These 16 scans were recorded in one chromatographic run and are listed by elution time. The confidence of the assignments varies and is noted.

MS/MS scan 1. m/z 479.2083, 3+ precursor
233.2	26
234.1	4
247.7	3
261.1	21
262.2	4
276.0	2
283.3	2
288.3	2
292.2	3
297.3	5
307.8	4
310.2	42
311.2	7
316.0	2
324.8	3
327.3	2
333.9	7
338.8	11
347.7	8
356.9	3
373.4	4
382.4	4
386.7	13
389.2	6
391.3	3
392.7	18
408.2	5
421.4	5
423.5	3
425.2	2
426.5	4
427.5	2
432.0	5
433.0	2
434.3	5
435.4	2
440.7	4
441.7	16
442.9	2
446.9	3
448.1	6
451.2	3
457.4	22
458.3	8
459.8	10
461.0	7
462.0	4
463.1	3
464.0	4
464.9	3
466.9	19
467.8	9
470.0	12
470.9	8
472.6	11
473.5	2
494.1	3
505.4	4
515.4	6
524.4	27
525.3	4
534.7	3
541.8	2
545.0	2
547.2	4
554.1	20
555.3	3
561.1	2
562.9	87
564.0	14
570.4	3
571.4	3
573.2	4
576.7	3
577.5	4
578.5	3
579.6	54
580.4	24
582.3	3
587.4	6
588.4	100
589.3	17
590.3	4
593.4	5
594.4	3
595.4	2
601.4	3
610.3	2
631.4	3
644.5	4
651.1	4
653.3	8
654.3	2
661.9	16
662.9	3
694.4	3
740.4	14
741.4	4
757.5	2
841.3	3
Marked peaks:
391.3 y3
459.8 y8²⁺
524.4 y9²⁺
588.4 y10²⁺
392.7 y10³⁺
661.9 y11²⁺
441.7 y11³⁺
261.1 b2
389.2 b3
347.7 y6-H2O²⁺
233.2 a2
Best match: LFQECCPHSTDR, fairly confident
Protein: Heterogeneous nuclear ribonucleoprotein K (HNRNPK, P61978)
Protein positions: 180-191
Protein's organism: Homo sapiens

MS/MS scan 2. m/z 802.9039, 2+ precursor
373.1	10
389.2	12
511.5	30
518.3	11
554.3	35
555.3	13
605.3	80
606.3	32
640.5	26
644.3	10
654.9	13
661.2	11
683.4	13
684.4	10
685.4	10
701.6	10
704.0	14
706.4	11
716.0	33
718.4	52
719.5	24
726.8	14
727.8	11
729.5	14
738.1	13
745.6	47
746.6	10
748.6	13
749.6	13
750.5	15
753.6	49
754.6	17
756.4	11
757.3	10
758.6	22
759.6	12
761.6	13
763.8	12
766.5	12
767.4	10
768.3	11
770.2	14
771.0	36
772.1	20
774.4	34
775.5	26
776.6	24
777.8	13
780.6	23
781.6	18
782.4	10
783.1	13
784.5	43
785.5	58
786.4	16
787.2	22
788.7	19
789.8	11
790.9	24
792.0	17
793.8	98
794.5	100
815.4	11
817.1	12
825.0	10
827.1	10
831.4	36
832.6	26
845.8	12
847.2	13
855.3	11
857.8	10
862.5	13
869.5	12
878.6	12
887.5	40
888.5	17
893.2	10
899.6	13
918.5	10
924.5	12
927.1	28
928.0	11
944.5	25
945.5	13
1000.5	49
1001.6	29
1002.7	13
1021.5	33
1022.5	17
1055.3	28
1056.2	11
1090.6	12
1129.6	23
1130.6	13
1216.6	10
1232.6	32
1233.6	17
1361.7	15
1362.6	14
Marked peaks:
389.2 y3
518.3 y4
605.3 y5
718.4 y6
831.4 y7
944.5 y8
1129.6 y10
1232.6 y11
1361.7 y12
745.6 y13²⁺
373.1 b3
661.2 b6
774.4 b7
887.5 b8
1000.5 b9
1216.6 b11
644.3 b6-NH3
869.5 b8-H2O
793.8 parent-H2O²⁺
606.3 y5 iso1
719.5 y6 iso1
888.5 b8 iso1
945.5 y8 iso1
1001.6 b9 iso1
1130.6 y10 iso1
1233.6 y11 iso1
1362.6 y12 iso1
Best match: DKECGQLLISENQK, fairly confident
Protein: PHD finger protein 6 (PHF6, Q8IWS0)
Protein positions: 25-38
Protein's organism: Homo sapiens

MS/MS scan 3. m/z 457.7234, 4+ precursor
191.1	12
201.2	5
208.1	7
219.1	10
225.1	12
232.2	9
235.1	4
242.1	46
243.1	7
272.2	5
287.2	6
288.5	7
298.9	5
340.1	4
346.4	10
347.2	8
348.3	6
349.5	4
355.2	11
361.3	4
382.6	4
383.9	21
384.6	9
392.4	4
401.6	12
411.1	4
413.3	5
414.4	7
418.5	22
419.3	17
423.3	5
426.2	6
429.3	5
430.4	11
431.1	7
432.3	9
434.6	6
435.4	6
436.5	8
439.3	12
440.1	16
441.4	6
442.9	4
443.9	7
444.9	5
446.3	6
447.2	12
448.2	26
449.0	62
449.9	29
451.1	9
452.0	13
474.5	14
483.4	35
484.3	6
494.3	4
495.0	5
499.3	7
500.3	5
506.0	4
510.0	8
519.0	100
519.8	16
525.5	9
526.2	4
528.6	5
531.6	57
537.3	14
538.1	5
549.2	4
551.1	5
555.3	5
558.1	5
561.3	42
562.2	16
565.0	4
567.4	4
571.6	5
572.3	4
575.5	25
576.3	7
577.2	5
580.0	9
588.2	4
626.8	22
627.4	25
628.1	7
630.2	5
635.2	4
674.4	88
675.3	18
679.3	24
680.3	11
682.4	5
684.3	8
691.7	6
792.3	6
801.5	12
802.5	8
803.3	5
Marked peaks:
483.4 y8²⁺
519.0 y9²⁺
346.4 y9³⁺
575.5 y10²⁺
626.8 y11²⁺
219.1 b2
447.2 b4
679.3 b6
792.3 b7
432.3 b8²⁺
191.1 a2
561.3 y15³⁺ or b15³⁺
680.3 b6 iso1
Best match: FAEVECLAESHQHLSK, fairly confident
Protein: Chromodomain-helicase-DNA-binding protein 4 (CHD4, Q14839)
Protein positions: 1822-1837
Protein's organism: Homo sapiens

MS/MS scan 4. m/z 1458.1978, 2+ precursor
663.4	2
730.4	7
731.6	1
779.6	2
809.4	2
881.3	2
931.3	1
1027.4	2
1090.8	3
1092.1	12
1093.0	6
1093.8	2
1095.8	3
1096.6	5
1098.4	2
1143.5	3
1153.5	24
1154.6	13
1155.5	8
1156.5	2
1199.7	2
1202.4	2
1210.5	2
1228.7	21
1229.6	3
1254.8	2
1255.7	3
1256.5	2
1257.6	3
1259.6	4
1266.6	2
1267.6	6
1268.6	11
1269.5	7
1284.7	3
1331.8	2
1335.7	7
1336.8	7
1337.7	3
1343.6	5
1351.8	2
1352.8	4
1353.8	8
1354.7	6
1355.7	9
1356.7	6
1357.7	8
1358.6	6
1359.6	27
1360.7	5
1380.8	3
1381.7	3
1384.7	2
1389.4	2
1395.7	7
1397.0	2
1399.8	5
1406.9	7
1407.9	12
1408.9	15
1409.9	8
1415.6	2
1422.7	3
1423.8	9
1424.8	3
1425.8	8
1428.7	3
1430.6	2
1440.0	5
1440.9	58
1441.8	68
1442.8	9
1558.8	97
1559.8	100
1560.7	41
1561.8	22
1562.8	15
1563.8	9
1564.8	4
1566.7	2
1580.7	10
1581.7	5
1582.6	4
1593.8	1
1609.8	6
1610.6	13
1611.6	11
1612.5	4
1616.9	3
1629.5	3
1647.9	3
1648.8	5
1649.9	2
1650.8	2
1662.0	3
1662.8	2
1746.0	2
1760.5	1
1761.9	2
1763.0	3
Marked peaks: nothing assigned
Best match: none found

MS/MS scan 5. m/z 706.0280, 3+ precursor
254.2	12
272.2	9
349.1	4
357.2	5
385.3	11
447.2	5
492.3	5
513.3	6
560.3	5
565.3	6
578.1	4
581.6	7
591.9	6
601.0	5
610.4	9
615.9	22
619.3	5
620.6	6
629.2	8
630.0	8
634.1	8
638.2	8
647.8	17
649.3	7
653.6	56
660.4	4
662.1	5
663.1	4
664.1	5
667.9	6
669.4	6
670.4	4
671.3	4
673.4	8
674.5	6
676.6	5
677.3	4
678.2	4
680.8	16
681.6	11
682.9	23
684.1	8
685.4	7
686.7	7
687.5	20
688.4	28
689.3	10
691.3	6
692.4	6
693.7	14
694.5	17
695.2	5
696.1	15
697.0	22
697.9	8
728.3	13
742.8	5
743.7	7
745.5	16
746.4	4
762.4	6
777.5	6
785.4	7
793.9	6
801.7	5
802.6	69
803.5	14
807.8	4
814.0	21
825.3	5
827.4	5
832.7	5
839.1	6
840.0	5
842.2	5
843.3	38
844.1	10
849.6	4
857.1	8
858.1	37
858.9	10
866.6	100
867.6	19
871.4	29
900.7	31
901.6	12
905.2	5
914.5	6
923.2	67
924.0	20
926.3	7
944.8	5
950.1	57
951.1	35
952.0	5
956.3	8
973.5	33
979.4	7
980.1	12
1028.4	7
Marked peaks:
447.2 y3
560.3 y4
688.4 y5
680.8 y11²⁺
745.5 y12²⁺
802.6 y13²⁺
866.6 y14²⁺
923.2 y15²⁺
615.9 y15³⁺
653.6 y16³⁺
272.2 b3
385.3 b4
513.3 b5
843.3 b8
254.2 b3-H2O
610.4 b6-NH3
689.3 y5 iso1
844.1 b8 iso1
Best match: ASLLQNESTNEQLQIHYK, confident
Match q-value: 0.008
Protein: COP9 signalosome complex subunit 4 (COPS4, Q9BT78)
Protein positions: 171-188
Protein's organism: Homo sapiens
Residues the ladder does not order: A1-S2, T9-L13, H16-K18

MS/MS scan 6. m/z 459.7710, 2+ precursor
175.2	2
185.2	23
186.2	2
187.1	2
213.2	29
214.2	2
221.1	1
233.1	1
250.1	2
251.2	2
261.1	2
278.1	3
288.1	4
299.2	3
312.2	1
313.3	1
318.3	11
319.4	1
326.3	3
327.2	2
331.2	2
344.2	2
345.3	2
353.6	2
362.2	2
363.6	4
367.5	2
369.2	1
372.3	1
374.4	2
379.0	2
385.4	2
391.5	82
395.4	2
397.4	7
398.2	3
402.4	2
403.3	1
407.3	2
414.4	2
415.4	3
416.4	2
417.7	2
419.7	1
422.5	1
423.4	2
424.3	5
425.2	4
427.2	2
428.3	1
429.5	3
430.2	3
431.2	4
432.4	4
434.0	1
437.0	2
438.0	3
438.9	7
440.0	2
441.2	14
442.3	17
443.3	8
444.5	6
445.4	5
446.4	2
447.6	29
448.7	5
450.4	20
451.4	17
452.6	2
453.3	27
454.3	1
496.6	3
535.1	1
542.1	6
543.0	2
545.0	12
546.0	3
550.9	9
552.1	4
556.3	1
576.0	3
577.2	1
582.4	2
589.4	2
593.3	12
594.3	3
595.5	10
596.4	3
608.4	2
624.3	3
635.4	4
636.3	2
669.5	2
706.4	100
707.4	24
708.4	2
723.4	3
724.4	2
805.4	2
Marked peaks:
593.3 y5
706.4 y6
213.2 b2
326.3 b3
669.5 b6
185.2 a2
594.3 y5 iso1
707.4 y6 iso1
Best match: LVLETLCK, fairly confident
Protein: AT-rich interactive domain-containing protein 1B (ARID1B, Q8NFD5)
Protein positions: 2151-2158
Protein's organism: Homo sapiens

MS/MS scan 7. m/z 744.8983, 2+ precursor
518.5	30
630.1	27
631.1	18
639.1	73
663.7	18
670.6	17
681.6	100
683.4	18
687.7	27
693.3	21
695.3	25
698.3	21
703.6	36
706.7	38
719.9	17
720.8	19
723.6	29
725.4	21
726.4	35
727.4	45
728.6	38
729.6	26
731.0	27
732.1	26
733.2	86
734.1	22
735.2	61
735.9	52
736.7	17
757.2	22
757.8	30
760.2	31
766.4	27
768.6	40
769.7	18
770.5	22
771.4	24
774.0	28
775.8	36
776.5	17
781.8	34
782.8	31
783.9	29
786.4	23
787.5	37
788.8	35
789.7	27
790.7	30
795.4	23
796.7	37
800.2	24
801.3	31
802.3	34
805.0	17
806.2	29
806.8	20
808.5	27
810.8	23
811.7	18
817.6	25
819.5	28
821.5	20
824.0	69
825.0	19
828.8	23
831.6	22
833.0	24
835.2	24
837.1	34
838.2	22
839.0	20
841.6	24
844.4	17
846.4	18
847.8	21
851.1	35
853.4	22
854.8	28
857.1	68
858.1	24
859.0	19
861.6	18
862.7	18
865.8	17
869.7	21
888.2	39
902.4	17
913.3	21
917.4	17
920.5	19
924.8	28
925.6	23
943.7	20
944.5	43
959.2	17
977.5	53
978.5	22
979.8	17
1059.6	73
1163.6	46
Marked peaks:
819.5 y8
920.5 y9
977.5 y10
1163.6 y11
639.1 y12²⁺
670.6 b6
735.9 parent-H2O²⁺
978.5 y10 iso1
Best match: LVIWGTDVNVAACK, fairly confident
Protein: DNA replication licensing factor MCM4 (MCM4, P33991)
Protein positions: 150-163
Protein's organism: Homo sapiens

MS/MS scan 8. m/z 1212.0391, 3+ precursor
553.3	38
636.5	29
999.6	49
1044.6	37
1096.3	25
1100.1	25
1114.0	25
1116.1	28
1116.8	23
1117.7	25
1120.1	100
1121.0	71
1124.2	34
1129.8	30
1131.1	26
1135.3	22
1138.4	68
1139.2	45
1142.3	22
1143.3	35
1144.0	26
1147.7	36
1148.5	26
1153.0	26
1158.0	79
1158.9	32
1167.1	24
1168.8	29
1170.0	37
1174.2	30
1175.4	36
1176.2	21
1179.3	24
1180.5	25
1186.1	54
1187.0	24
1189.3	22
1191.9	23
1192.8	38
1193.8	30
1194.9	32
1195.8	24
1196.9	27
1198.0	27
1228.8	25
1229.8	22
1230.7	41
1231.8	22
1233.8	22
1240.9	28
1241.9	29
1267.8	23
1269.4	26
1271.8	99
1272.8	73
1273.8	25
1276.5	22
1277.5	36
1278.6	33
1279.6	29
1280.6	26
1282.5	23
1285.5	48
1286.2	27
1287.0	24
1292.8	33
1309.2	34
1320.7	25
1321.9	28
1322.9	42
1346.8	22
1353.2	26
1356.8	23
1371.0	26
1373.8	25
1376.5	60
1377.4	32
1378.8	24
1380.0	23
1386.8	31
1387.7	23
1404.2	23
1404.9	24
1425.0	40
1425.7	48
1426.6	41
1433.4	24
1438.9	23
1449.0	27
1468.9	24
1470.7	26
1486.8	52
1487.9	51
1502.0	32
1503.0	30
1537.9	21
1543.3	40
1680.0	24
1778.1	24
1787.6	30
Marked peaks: nothing assigned
Best match: not identified

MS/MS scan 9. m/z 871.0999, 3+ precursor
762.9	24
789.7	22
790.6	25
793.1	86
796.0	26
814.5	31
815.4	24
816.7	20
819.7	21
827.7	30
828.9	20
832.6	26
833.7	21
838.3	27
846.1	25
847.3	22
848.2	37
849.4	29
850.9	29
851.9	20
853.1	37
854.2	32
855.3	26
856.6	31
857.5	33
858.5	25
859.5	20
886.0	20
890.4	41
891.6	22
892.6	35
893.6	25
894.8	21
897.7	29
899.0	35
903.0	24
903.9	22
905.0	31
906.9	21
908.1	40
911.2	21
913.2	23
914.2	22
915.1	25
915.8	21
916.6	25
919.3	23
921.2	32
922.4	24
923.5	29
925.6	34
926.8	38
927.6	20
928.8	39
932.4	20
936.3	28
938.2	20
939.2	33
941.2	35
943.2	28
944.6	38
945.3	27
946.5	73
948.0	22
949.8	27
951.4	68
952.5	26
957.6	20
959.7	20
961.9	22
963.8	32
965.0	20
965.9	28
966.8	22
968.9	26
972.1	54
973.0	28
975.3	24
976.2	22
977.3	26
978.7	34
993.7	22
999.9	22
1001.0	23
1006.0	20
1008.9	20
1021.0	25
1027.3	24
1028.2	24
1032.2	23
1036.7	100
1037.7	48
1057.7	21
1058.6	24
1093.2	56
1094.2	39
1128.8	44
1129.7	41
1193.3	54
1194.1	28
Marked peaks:
857.5 y14²⁺
915.1 y15²⁺
972.1 y16²⁺
1093.2 y18²⁺
1128.8 y19²⁺
1193.3 y20²⁺
Best match: ILEAIENDCIQDFMFHGIHLPR, fairly confident
Protein: Condensin-2 complex subunit G2 (NCAPG2, Q86XI2)
Protein positions: 277-298
Protein's organism: Homo sapiens

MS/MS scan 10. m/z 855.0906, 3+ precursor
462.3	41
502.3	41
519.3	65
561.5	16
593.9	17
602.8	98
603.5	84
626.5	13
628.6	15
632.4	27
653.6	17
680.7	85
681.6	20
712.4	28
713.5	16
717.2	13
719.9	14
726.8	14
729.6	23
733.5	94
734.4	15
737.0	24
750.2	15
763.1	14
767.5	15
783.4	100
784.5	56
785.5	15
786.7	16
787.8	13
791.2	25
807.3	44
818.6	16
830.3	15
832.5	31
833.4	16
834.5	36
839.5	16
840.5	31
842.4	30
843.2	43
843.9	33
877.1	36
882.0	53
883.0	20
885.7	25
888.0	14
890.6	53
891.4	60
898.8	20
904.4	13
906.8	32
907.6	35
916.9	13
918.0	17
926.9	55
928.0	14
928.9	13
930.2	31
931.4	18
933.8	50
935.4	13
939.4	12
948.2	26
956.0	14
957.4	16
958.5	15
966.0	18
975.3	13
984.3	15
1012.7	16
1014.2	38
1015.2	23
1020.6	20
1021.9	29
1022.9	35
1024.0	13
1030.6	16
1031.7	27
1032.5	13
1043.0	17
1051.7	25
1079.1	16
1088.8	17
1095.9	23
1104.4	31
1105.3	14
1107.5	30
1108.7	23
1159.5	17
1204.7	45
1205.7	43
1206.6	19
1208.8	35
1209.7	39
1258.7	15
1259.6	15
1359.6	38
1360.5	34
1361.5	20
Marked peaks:
462.3 y4
519.3 y5
632.4 y6
733.5 y7
832.5 y8
1020.6 y10
1107.5 y11
1204.7 y12
602.8 y12²⁺
653.6 y13²⁺
791.2 y16²⁺
842.4 y17²⁺
891.4 y18²⁺
926.9 y19²⁺
1031.7 y21²⁺
502.3 b5
712.4 b7
783.4 b8
1359.6 b14
680.7 b14²⁺
1022.9 b21²⁺
1051.7 b22²⁺
1159.5 b24²⁺
1014.2 b21-H2O²⁺
713.5 b7 iso1
734.4 y7 iso1
784.5 b8 iso1
833.4 y8 iso1
1108.7 y11 iso1
1360.5 b14 iso1
Best match: APSVFPLAPCCGDTPSSTVTLGCLVK, fairly confident

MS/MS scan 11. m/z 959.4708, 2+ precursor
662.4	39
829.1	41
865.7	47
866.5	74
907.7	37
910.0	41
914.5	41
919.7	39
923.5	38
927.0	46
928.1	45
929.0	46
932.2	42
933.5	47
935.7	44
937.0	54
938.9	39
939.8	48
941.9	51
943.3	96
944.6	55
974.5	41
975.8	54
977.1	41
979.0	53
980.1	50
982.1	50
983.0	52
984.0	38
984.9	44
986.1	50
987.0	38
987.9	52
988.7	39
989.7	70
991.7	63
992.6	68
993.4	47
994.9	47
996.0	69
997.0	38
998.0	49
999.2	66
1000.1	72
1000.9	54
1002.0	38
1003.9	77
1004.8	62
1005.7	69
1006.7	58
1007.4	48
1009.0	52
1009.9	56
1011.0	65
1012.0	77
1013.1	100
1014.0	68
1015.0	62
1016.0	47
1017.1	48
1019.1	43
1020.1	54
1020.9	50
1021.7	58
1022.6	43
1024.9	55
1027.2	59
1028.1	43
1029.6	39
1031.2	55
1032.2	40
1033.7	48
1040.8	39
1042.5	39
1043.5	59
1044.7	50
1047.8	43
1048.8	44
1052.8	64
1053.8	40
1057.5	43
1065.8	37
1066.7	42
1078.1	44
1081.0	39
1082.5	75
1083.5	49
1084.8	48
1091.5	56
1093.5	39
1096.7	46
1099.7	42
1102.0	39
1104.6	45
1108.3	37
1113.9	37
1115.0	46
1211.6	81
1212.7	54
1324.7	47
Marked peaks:
662.4 y5
866.5 y7
1082.5 y9
1211.6 y10
1324.7 y11
1083.5 y9 iso1
1212.7 y10 iso1
Best match: VYLSMLEDTGFWLESK, fairly confident
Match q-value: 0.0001
Protein: Condensin-2 complex subunit G2 (NCAPG2, Q86XI2)
Protein positions: 842-857
Protein's organism: Homo sapiens
Residues the ladder does not order: V1-M5, D8-T9, G10-F11, W12-K16

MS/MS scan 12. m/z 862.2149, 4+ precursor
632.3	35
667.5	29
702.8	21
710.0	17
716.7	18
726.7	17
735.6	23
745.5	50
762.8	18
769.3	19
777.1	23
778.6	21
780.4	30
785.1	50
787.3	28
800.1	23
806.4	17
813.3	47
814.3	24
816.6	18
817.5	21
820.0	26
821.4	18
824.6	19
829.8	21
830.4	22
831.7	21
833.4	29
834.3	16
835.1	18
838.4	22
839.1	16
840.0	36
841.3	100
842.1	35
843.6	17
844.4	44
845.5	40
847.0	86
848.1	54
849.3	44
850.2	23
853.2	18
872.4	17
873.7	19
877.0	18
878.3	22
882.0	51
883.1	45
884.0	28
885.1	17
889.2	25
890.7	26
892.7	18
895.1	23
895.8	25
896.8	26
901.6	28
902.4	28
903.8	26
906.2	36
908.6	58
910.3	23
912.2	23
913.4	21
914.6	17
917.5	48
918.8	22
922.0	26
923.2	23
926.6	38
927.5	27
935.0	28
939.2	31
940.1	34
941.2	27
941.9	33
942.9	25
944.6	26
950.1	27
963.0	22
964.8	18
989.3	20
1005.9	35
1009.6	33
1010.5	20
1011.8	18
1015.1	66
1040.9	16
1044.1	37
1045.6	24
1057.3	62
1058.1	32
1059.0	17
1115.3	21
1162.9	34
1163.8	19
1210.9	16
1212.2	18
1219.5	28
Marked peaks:
632.3 y6
745.5 y7
908.6 y8
1009.6 y9
989.3 y18²⁺
785.1 b15²⁺
941.9 b18²⁺
1005.9 b19²⁺
1057.3 b20²⁺
1162.9 b22²⁺
813.3 b23³⁺
1010.5 y9 iso1
Best match: KLELSDNIISGGLEVLAEKCPNLTYLNLSGNK, fairly confident
Protein: Acidic leucine-rich nuclear phosphoprotein 32 family member E (ANP32E, Q9BTT0)
Protein positions: 68-99
Protein's organism: Homo sapiens

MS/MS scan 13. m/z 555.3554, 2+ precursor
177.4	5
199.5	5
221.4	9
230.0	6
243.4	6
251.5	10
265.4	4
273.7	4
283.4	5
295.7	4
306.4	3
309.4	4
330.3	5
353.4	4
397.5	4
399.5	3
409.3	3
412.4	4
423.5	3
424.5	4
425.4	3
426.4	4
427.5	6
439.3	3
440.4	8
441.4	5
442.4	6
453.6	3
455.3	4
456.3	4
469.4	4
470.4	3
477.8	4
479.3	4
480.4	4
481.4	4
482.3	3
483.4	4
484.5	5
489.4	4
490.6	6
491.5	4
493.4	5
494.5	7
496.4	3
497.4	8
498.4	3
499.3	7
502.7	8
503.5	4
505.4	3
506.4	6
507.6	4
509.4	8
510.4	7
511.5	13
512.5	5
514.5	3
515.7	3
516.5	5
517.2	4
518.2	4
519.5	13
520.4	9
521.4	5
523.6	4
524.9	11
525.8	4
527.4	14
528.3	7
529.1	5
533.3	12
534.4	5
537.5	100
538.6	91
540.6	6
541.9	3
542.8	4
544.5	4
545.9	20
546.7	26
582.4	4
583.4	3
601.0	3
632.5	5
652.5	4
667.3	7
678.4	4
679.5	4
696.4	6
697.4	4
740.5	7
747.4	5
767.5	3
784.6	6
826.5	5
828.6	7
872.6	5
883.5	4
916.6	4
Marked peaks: nothing assigned
Best match: no reliable match

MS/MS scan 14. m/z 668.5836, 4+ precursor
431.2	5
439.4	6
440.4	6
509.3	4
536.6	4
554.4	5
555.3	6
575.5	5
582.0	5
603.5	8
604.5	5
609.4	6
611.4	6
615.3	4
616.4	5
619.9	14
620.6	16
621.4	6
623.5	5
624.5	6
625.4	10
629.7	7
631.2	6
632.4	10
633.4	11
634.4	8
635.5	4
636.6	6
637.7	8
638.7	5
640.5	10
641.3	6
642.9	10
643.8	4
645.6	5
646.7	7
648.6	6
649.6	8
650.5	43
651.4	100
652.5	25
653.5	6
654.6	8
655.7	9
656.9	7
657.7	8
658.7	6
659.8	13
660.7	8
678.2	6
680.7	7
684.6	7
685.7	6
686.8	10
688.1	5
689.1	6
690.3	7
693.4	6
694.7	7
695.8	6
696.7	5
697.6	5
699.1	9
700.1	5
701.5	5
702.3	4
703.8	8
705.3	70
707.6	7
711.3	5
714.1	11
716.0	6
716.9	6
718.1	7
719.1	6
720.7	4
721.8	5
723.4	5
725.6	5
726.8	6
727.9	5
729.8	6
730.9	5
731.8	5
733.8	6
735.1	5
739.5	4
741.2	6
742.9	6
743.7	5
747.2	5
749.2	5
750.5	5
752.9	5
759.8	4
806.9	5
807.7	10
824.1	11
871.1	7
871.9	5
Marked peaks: nothing assigned
Best match: unassigned

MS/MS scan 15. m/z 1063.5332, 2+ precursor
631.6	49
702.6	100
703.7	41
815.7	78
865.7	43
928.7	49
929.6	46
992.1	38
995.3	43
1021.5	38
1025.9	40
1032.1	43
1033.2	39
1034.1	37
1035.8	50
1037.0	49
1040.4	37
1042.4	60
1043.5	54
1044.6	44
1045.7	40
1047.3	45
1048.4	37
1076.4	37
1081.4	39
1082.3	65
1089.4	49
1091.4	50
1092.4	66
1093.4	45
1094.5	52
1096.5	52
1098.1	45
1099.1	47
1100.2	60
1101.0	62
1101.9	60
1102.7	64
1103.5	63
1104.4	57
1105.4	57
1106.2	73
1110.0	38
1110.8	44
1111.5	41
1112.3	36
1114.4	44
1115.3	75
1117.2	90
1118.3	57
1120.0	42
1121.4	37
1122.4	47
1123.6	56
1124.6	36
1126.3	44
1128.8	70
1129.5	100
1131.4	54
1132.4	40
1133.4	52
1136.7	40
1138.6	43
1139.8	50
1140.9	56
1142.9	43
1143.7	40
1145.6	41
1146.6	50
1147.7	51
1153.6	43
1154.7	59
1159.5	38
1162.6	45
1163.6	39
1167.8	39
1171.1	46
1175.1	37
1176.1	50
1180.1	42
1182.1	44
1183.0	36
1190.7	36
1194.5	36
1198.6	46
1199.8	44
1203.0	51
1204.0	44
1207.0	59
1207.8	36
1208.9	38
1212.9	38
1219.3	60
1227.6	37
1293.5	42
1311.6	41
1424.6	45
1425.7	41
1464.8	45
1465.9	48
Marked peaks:
631.6 y6
702.6 y7
815.7 y8
928.7 y9
1207.0 y11
1464.8 y13
1198.6 b10
703.7 y7 iso1
1199.8 b10 iso1
1207.8 y11 iso1
1465.9 y13 iso1
Best match: ETNSMVEEFMLLANISVAK, fairly confident
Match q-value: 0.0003
Protein: Exosome complex exonuclease RRP44 (DIS3, Q9Y2L1)
Protein positions: 658-676
Protein's organism: Homo sapiens
Residues the ladder does not order: E1-V6, F9-M10, N14-K19

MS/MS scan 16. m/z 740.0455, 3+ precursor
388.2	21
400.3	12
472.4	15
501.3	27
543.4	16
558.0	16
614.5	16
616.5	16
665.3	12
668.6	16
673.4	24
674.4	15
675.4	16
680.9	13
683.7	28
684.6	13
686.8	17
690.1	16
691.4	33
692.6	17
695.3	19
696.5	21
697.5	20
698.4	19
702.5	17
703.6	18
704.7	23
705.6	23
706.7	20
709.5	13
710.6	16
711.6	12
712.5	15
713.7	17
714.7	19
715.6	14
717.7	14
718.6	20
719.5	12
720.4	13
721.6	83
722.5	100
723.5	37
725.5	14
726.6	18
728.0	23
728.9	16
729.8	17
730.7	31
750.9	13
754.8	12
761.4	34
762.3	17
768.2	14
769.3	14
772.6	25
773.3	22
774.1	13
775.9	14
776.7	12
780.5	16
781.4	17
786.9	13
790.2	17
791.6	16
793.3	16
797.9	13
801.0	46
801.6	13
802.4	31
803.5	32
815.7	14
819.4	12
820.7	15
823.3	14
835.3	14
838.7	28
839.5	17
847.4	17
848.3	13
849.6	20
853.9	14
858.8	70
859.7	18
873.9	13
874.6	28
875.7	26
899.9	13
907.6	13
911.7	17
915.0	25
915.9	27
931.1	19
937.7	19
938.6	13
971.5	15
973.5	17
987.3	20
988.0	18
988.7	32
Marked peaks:
472.4 y4
543.4 y5
614.5 y6
761.4 y7
874.6 y8
988.0 y18²⁺
762.3 y7 iso1
Best match: DQPANPTEEYAQLFAALIAR, tentative

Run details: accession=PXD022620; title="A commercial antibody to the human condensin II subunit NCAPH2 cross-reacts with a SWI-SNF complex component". The material is from Homo sapiens. Proteins were digested with trypsin. Fragmented by CID. Expect fragment mass errors of up to 0.5 m/z.